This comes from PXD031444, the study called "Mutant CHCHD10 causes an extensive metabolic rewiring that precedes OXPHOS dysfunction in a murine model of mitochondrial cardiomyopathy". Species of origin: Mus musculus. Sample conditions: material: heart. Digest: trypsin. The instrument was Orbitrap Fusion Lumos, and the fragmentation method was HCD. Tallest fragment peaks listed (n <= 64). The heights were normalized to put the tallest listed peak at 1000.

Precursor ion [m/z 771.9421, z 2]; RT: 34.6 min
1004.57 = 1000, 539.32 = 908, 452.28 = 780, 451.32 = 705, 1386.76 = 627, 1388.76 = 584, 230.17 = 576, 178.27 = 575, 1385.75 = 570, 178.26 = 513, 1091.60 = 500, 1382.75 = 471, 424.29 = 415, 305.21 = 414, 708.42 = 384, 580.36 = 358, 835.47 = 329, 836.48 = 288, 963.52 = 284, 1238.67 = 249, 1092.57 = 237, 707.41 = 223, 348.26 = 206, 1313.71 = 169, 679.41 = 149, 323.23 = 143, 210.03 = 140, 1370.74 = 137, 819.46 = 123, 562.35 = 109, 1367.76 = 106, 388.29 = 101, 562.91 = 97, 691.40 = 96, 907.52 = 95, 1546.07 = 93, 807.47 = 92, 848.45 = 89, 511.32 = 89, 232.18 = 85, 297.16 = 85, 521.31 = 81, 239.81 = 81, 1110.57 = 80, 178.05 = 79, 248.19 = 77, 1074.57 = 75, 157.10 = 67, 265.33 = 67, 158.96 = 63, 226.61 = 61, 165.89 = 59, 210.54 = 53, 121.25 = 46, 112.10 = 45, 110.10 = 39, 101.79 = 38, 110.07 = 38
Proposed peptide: (+304.21)-FSPAQQEK(+304.21) - firm
Molecular formula: C57[13C]14H113N13[15N]4O20 | Mass error: -0.2 ppm | Bonds covered: 7 of 7 | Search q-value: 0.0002 | Protein match: GTPase-activating protein and VPS9 domain-containing protein 1 (Gapvd1, Q6PAR5) | Neutral mass: 1541.870 Da | Residues whose order the peaks leave open: none
Assignments: 297.16 -> int(PAQ), 305.21 -> cleaved tag, 424.29 -> a1, 451.32 -> y1, 452.28 -> b1, 511.32 -> a2, 521.31 -> b2-H2O, 539.32 -> b2, 562.35 -> y2-H2O, 580.36 -> y2, 679.41 -> a4, 691.40 -> y3-NH3, 707.41 -> b4, 708.42 -> y3, 807.47 -> a5, 835.47 -> b5, 836.48 -> y4, 907.52 -> y5, 963.52 -> b6, 1004.57 -> y6, 1091.60 -> y7, 1092.57 -> b7